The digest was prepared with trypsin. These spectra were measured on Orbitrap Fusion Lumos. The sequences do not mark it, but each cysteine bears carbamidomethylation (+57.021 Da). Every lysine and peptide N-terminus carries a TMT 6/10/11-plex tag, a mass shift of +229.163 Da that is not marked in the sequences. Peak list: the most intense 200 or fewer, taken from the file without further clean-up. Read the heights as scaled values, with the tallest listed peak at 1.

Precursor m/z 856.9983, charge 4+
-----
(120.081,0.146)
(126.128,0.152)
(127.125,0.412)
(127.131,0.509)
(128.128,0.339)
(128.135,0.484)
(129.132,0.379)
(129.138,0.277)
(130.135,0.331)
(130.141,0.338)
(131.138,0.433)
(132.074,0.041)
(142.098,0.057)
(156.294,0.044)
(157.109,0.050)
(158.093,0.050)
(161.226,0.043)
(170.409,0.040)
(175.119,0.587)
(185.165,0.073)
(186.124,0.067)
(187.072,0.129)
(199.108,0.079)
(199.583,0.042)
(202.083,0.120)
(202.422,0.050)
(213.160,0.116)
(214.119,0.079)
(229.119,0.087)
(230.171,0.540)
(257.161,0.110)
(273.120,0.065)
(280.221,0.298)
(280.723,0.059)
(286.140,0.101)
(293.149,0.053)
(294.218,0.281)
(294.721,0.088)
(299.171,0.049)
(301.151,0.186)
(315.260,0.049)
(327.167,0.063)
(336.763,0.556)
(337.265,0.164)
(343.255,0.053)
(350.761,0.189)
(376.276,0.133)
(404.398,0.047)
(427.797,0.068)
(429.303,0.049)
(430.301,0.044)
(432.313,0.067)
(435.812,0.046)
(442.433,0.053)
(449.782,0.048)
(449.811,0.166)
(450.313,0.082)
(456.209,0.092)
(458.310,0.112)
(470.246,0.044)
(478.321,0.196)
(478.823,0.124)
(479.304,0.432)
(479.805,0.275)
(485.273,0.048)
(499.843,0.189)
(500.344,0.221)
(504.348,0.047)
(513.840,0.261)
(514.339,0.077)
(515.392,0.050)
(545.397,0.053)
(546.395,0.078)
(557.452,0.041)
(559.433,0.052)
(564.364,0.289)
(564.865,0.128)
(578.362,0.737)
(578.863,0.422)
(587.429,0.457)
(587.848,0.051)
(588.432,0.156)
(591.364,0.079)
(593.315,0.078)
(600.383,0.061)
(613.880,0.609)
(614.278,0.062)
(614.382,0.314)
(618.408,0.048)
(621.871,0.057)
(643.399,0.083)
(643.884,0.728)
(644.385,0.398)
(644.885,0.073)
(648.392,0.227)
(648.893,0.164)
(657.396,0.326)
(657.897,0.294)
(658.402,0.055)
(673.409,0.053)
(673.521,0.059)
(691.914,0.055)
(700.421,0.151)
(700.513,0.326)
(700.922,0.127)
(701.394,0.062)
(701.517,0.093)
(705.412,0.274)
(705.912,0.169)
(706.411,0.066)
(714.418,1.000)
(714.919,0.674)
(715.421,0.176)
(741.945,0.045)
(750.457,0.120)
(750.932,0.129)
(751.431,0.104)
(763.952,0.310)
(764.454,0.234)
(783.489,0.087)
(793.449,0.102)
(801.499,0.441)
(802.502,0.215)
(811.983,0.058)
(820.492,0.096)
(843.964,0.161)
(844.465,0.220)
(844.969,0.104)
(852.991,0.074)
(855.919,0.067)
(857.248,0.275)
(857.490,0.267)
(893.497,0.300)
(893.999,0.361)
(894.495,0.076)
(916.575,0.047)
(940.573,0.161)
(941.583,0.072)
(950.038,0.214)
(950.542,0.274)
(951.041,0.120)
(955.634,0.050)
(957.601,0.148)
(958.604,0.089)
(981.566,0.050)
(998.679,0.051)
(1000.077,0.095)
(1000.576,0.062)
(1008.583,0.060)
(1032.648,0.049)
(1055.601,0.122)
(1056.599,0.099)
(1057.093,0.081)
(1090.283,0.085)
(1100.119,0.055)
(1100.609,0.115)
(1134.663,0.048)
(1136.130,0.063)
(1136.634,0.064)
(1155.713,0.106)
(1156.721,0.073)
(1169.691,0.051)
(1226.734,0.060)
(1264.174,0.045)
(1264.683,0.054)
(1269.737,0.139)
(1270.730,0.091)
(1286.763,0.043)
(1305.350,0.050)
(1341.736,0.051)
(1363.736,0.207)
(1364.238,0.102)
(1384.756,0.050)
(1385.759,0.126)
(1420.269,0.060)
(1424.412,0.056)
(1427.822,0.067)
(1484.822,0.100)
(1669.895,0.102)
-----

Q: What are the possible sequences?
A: KIPTGAEASNVLVGEVDTLDRPIVAFVR - confident

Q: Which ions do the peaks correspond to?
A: 714.418: b10++ | 578.362: b7++ | 643.884: y11++ | 714.919: b10++ isotope | 613.880: b8++ | 175.119: y1+ | 230.171: cleaved tag | 127.131: tag reporter | 128.135: tag reporter | 587.429: b1+ | 801.499: y7+ | 131.138: tag reporter | 479.304: y8++ | 578.863: b7++ isotope | 127.125: tag reporter | 644.385: y11++ isotope | 129.132: tag reporter | 893.999: y16++ isotope | 128.128: tag reporter | 130.141: tag reporter | 130.135: tag reporter | 700.513: b2+ | 657.396: b9++ | 614.382: b8++ isotope | 763.952: b11++ | 893.497: y16++ | 657.897: b9++ isotope | 294.218: b1++ | 129.138: tag reporter | 479.805: y8++ isotope | 705.412: b10-H2O++ | 950.542: y17++ isotope | 513.840: b6++ | 764.454: b11++ isotope | 648.392: b9-H2O++ | 844.465: y15++ isotope | 802.502: y7+ isotope | 950.038: y17++ | 478.321: b5++ | 350.761: b2++ | 301.151: internal-SNV | 715.421: b10++ 2nd isotope | 705.912: b10-H2O++ isotope | 449.811: b4++ | 648.893: b9-H2O++ isotope | 843.964: y15++ | 940.573: y8-NH3+ | 588.432: b1+ isotope | 126.128: tag reporter | 957.601: y8+ | 120.081: imm F | 1269.737: y11-NH3+ | 187.072: internal-GE | 750.932: y13++ | 478.823: b5++ isotope | 1055.601: y9-NH3+ | 951.041: y17++ 2nd isotope | 202.083: internal-SN | 213.160: internal-VL | 257.161: y2-NH3+ | 1155.713: b7+ | 751.431: y13++ isotope | 844.969: y15++ 2nd isotope | 1669.895: y15-NH3+ | 286.140: internal-VGE | 1056.599: y9-NH3+ isotope | 820.492: b12++ | 701.517: b2+ isotope | 456.209: internal-PTGAE | 1270.730: y11-NH3+ isotope | 958.604: y8+ isotope | 294.721: b1++ isotope | 229.119: internal-EV | 450.313: b4++ isotope | 214.119: internal-NV | 199.108: internal-PT | 591.364: y5+ | 514.339: b6++ isotope | 894.495: y16++ 2nd isotope | 185.165: internal-VL-CO | 644.885: y11++ 2nd isotope | 1156.721: b7+ isotope | 941.583: y8-NH3+ isotope | 186.124: internal-NV-CO | 1427.822: b10+ | 706.411: b10-H2O++ 2nd isotope | 273.120: internal-ASN | 327.167: internal-PTGA | 701.394: y12++ | 811.983: b12-NH3++ | 1100.119: y20++ | 658.402: b9++ 2nd isotope | 1264.683: y24++ isotope | 559.433: a1+ | 1384.756: y12-NH3+ | 157.109: y1-H2O+ | 158.093: y1-NH3+ | 955.634: b5+ | 1264.174: y24++ | 1286.763: y11+

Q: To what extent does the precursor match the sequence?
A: The computed m/z is 856.9947; the error is therefore +4.2 ppm.